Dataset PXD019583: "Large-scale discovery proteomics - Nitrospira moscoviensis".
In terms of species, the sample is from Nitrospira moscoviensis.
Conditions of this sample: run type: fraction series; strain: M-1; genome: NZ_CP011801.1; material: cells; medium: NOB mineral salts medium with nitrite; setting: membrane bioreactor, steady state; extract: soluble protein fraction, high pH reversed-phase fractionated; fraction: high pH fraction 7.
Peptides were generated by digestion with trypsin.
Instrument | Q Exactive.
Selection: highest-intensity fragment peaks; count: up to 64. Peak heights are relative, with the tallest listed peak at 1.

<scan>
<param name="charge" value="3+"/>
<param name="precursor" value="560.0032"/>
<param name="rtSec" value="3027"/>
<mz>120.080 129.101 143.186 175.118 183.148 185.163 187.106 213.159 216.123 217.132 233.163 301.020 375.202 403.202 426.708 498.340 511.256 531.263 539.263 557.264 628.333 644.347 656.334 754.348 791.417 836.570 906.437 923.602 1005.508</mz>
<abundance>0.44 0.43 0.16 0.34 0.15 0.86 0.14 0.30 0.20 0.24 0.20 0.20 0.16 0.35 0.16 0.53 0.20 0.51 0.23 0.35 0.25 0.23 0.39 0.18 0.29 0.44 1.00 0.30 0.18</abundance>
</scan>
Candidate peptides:
1. RDPSTVVSPIKPLRL, probability 90%
Chemical formula: C75H132N22O21
Calculated monoisotopic mass: 1676.9937 Da
Precursor mass error: -3.6 ppm
Share of listed intensity explained: 21%
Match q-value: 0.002
Measured neutral mass: 1676.988 Da
Stretches of unproven order: R1-T5, P9-K11, P12-L15
Peak labels:
- y4, 498.340
- b5, 557.264
- b6, 656.334
- y7, 836.570
- y8, 923.602